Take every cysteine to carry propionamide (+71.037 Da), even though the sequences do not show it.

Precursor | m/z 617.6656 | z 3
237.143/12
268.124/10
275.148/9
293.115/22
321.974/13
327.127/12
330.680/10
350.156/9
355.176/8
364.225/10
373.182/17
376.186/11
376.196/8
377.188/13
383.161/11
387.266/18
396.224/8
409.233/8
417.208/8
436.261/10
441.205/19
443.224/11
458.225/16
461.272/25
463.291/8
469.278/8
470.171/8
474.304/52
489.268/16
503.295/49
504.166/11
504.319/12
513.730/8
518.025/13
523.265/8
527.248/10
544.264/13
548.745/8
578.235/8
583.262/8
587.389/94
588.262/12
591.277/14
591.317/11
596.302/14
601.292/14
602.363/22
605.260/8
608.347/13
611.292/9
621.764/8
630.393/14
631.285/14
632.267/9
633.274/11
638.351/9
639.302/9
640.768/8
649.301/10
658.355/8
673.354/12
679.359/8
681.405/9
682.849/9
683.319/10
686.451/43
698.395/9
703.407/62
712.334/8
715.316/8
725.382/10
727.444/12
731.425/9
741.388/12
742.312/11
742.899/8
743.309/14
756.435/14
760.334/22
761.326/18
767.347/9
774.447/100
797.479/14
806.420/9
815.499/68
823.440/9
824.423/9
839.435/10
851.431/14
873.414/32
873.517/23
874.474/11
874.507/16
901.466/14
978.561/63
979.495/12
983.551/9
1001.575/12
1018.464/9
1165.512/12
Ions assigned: 387.266 is y_3 +VIR, 474.304 is y_4 +S, 587.389 is y_5 +L, 686.451 is y_6 +V, 815.499 is y_7 +E, 978.561 is y_8 +Y, 458.225 is b_4, 632.267 is b_5 +C, 760.334 is b_6 +Q, 873.414 is b_7 +I, 1165.512 is b_9 +YE, 797.479 is y_7-18, 441.205 is b_4-17, 742.312 is b_6-18, 743.309 is b_6-17, 1018.464 is b_8-18
Proposed sequence: QLTDCQIYEVLSVIR (99%)
Elemental formula: C81H135N21O26S
Error: +7.7 ppm
Protein: Dihydropyrimidinase-related protein 2 (DPYSL2, Q16555)
Location: 175-189
Organism: Homo sapiens
Termini: one end was not made by the enzyme
Stretches of unproven order: Q1-D4, V13-R15

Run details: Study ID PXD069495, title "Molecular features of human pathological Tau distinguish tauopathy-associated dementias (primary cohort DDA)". Taxonomy: Homo sapiens. Sample details: material: cerebral cortex; clinical group: chronic traumatic encephalopathy; extract: sarkosyl-insoluble fraction. Proteolysis was carried out with trypsin. Instrument = timsTOF Pro.